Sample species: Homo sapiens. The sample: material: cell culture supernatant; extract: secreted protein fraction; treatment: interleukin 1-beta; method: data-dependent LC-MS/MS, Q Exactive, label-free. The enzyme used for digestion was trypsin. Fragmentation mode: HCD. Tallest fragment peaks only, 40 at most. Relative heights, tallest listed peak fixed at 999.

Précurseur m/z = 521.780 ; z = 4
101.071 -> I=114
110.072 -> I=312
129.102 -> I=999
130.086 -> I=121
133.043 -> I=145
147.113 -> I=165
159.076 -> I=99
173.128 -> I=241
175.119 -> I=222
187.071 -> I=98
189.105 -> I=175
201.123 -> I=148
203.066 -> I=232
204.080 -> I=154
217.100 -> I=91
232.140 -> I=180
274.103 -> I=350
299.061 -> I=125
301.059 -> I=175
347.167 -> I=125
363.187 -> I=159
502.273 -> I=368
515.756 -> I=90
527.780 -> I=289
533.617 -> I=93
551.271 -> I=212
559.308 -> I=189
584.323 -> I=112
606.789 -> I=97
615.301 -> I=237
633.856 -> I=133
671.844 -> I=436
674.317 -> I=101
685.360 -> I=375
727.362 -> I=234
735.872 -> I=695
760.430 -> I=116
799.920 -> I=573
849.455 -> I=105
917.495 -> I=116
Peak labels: 735.872 [y13^2]; 799.920 [y14^2]; 671.844 [y12^2]; 502.273 [y4]; 274.103 [int(SDA)]; 173.128 [a2]; 615.301 [y11^2]; 727.362 [y13-NH3^2]; 203.066 [int(SD)]; 175.119 [y1]; 551.271 [y10^2]; 201.123 [b2]; 101.071 [immonium Q]; 849.455 [y15^2]; 674.317 [y6]; 159.076 [int(DA-CO)]; 187.071 [int(DA)]; 606.789 [y11-NH3^2]; 533.617 [y14^3]; 515.756 [y9^2]
Best match: LSDAVKQLQAAERGDAQQR
ID confidence: 90%
Formula: C85H146N30O31 | Intensity explained: 53% | Species: Homo sapiens | Precursor neutral mass: 2083.091 Da